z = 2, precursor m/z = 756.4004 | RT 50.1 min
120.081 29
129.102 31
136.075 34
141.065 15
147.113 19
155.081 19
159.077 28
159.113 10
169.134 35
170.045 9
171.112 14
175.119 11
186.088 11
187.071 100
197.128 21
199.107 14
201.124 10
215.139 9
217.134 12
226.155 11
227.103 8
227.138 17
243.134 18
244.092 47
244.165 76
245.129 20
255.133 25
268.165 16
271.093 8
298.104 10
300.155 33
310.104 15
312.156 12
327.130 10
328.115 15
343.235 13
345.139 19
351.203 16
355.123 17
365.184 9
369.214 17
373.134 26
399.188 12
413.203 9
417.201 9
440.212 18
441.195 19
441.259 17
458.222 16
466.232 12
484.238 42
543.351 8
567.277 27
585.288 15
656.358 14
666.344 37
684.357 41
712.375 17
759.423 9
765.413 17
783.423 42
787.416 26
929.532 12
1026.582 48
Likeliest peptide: GEGELPGLTDTVVPK
How sure: 0.99
Could also be: none close
PTMs: none; Formula: C66H110N16O24; Cleavages seen: 10 of 14; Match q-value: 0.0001; Peptide ends: one end was not made by the enzyme; Stretches of unproven order: G1-E2, G7-L8, T9-D10, T11-V12
Peak annotations: {"b2": 187.071, "y2": 244.165, "y10": 1026.582, "b3": 244.092, "PGLTD internal": 484.238, "GEL internal": 300.155, "y1-H2O": 129.102, "a2": 159.077, "b4": 373.134, "y1": 147.113, "a4": 345.139, "y2-NH3": 227.138, "PGLT internal": 369.214, "b4-H2O": 355.123, "LPG internal": 268.165, "PGLTDT internal": 585.288, "y3": 343.235, "y9": 929.532, "y2-H2O": 226.155, "y7": 759.423, "y5": 543.351}

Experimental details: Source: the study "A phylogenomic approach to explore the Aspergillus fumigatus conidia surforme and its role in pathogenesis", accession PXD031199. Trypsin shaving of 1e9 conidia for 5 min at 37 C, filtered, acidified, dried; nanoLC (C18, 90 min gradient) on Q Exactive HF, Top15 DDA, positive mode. Sample details: material: conidial surface peptides (trypsin shaving); medium: potato dextrose agar. Peptides were produced with trypsin as the protease. Which instrument? Q Exactive HF.